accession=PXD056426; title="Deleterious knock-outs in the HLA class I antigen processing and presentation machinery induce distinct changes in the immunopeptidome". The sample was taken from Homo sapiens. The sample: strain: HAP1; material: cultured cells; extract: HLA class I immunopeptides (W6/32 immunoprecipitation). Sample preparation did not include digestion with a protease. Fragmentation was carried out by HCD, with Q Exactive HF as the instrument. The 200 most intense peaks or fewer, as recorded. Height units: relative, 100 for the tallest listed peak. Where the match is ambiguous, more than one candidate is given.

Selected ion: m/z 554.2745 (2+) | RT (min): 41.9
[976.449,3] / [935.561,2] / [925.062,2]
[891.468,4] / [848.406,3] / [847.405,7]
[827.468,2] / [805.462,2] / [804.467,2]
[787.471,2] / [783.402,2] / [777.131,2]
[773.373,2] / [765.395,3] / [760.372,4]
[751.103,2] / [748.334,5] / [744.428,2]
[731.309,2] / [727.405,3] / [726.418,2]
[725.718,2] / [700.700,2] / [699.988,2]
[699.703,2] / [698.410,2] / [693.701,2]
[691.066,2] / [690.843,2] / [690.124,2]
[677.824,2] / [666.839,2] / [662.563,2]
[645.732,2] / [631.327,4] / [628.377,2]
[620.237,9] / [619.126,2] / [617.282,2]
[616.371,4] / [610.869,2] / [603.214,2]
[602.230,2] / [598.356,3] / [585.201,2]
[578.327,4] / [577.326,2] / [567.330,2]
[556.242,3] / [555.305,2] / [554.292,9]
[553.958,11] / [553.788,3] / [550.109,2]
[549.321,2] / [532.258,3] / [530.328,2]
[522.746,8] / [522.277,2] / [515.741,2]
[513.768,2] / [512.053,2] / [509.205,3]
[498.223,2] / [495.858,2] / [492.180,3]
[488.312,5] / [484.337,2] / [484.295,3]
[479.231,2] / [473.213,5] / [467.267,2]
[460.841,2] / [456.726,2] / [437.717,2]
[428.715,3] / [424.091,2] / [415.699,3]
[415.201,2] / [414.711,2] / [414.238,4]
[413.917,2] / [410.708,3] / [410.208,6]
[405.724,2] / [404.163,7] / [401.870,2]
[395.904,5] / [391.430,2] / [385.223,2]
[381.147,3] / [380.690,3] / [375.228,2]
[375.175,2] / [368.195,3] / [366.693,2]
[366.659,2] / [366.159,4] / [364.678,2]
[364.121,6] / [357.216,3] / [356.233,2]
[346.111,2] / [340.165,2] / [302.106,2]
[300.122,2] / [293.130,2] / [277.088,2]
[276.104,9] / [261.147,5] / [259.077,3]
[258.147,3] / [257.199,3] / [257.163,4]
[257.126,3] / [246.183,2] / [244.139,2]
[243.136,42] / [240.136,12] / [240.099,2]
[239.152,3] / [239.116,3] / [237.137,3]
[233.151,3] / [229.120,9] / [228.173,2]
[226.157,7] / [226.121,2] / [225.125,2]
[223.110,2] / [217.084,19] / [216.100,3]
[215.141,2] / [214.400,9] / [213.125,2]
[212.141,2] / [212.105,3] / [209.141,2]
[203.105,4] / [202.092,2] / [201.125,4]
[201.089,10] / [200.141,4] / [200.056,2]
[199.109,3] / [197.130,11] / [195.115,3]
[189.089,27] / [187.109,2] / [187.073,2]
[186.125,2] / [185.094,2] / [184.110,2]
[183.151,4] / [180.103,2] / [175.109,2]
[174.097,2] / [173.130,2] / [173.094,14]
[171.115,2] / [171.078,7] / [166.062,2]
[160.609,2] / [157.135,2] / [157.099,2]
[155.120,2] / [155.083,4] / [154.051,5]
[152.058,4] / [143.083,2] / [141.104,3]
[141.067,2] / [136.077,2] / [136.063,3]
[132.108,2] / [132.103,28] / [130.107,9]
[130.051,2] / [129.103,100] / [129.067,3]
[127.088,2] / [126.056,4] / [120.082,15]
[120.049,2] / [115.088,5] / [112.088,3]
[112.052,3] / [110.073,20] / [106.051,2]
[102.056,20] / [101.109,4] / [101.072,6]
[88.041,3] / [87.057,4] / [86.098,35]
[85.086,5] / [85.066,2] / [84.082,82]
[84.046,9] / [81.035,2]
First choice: SEM(+15.99)QQKVEL [99%]
Modified residues: oxidation on M3; Mass error: +6.0 ppm; Matched intensity: 40%; Backbone bonds with an ion: 7 of 8; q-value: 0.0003; Source protein: Ninein (NIN, Q8N4C6); Position in protein: 1503-1511; Taxon: Homo sapiens; Neutral mass: 1106.534 Da; Order not shown by the fragments: S1-E2
Explained peaks: 84.046 imm. E-H2O, 84.082 imm. K-NH3, 85.086 imm. K-NH3 isotope, 86.098 imm. L/I, 101.072 imm. Q, 101.109 imm. K, 102.056 imm. E, 132.103 y1+, 189.089 a2+, 217.084 b2+, 243.136 y2-H2O+, 244.139 y2-H2O+ isotope, 261.147 y2+, 300.122 b3-CH4SO+, 346.111 b3-H2O+, 356.233 internal-QKV, 357.216 internal-KVE, 364.121 b3+, 366.159 b6-NH3++, 366.659 b6-NH3++ isotope, 385.223 internal-QQK, 404.163 internal-M(+15.99)QQ, 415.201 b7-H2O++, 484.295 internal-QQKV, 488.312 y4+, 492.180 b4+, 522.277 prec-CH4SO++, 532.258 internal-M(+15.99)QQK, 556.242 b5-CH4SO+, 598.356 y5-H2O+, 602.230 b5-H2O+, 603.214 b5-NH3+, 616.371 y5+, 620.237 b5+, 726.418 y6-H2O+, 727.405 y6-NH3+, 731.309 b6-NH3+, 744.428 y6+, 748.334 b6+, 783.402 b7-CH4SO+, 827.468 y7-CH4SO+, 847.405 b7+, 848.406 b7+ isotope, 891.468 y7+, 976.449 b8+